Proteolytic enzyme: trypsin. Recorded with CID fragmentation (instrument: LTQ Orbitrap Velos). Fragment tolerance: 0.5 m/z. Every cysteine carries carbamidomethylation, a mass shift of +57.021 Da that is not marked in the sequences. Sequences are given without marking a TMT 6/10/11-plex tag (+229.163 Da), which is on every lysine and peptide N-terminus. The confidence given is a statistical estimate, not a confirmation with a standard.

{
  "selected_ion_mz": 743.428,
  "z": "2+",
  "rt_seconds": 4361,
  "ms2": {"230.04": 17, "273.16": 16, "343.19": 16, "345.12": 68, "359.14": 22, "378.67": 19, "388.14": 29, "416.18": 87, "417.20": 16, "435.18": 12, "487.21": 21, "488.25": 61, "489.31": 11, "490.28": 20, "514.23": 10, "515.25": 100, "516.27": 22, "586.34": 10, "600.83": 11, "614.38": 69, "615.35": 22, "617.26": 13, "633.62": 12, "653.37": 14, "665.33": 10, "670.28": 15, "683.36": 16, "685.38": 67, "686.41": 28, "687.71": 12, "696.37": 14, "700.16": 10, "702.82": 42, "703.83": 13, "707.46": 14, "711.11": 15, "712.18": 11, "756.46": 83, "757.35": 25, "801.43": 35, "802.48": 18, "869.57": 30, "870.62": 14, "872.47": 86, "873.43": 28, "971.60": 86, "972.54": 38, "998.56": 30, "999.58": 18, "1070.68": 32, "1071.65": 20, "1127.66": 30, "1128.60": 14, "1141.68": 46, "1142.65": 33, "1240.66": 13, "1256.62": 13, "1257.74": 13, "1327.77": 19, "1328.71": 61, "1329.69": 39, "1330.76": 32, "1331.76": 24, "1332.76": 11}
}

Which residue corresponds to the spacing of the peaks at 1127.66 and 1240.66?
The distance between the peaks is 113.00, which fits the residue mass of leucine or isoleucine (L/I), 113.08.

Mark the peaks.
* 359.14 = y3
* 488.25 = y4
* 617.26 = y5
* 801.43 = y7
* 872.47 = y8
* 971.60 = y9
* 1070.68 = y10
* 1141.68 = y11
* 345.12 = b1
* 416.18 = b2
* 515.25 = b3
* 614.38 = b4
* 685.38 = b5
* 756.46 = b6
* 869.57 = b7
* 998.56 = b8
* 1127.66 = b9
* 1240.66 = b10
* 388.14 = a2
* 487.21 = a3
* 586.34 = a4
* 417.20 = b2 isotope
* 489.31 = y4 isotope
* 516.27 = b3 isotope
* 615.35 = b4 isotope
* 686.41 = b5 isotope
* 757.35 = b6 isotope
* 802.48 = y7 isotope
* 870.62 = b7 isotope
* 873.43 = y8 isotope
* 972.54 = y9 isotope
* 999.58 = b8 isotope
* 1071.65 = y10 isotope
* 1128.60 = b9 isotope
* 1142.65 = y11 isotope

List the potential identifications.
DAVVAALEELAR (secure)

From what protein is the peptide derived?
Plastid lipid-associated protein/fibrillin conserved domain-containing protein (PECAL_5P28630, A0A8J2SVX1), residues 160 to 171.

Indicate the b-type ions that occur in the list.
b1, b2, b3, b4, b5, b6, b7, b8, b9 and b10.

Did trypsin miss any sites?
No site was missed.